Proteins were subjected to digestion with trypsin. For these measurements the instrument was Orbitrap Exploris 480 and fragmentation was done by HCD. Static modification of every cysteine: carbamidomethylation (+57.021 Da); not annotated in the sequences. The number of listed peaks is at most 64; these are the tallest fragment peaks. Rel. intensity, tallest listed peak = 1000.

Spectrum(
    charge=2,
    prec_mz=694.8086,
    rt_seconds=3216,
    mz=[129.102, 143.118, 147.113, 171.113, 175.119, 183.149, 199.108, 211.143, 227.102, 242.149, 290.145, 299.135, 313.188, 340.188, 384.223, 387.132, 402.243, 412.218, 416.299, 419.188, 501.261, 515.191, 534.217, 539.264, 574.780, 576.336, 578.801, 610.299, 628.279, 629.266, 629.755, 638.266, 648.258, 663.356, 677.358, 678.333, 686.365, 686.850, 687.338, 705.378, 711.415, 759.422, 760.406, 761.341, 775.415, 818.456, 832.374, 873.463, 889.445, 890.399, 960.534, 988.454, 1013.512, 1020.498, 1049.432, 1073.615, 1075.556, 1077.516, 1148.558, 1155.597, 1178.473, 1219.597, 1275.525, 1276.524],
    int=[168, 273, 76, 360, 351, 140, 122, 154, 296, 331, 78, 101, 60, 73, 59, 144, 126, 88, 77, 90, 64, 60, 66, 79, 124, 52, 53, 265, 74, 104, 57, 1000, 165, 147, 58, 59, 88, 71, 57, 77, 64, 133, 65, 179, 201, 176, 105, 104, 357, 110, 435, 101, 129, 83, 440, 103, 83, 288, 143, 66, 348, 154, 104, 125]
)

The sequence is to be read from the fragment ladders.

The precursor ion at m/z 694.8086 carries charge 2+, so its neutral mass is 1387.603 Da.

y ladder, read from the C-terminal end, beginning with water plus a proton (19.018):
y1 175.119: +156.101 = R
y2 290.145: +115.026 = D
y3 419.188: +129.043 = E
y4 534.217: +115.029 = D
y5 648.258: +114.041 = N
y6 761.341: +113.083 = L/I
y7 832.374: +71.033 = A
y9 1049.432: +217.058 = a gap, perhaps C(+57.02) + G
y10 1178.473: +129.041 = E
y11 1275.525: +97.052 = P
From: last y ion; to: whole peptide (MH+); difference: 113.08 = L/I

Stepping through the b ions from the N-terminus, beginning from a proton (1.007):
b2 211.143: +210.136 = a gap, perhaps L/I + P
b3 340.188: +129.045 = E
b? 628.279: +288.091 = a gap, perhaps C(+57.02) + Q

That gives LPE(217.058 Da)ALNDEDR; these steps do not settle the rest. I and L are not distinguished.

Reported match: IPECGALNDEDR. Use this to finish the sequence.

217.058 Da is C[Carbamidomethyl]G, whose residues add up to 217.052.
Its calculated mass is 1387.604 Da, and the precursor gives 1387.603.

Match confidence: 99%
Labelled peaks: 175.119 -> y1 | 183.149 -> a2 | 211.143 -> b2 | 290.145 -> y2 | 340.188 -> b3 | 387.132 -> PEC internal | 419.188 -> y3 | 515.191 -> PECGA internal | 534.217 -> y4 | 628.279 -> b6 | 629.266 -> y11-H2O^2 | 629.755 -> y11-NH3^2 | 638.266 -> y11^2 | 648.258 -> y5 | 761.341 -> y6 | 832.374 -> y7 | 1049.432 -> y9 | 1178.473 -> y10 | 1275.525 -> y11 | 1276.524 -> y11 iso1
Further peaks fit a co-eluting peptide: AVAAGM[Oxidation]NPMDLKR (2+, m/z 695.35): 171.113 -> b2 | 242.149 -> b3 | 313.188 -> b4 | 416.299 -> y3 | 759.422 -> y6 | 873.463 -> y7 | 1020.498 -> y8 | 1077.516 -> y9 | 1148.558 -> y10 | 1219.597 -> y11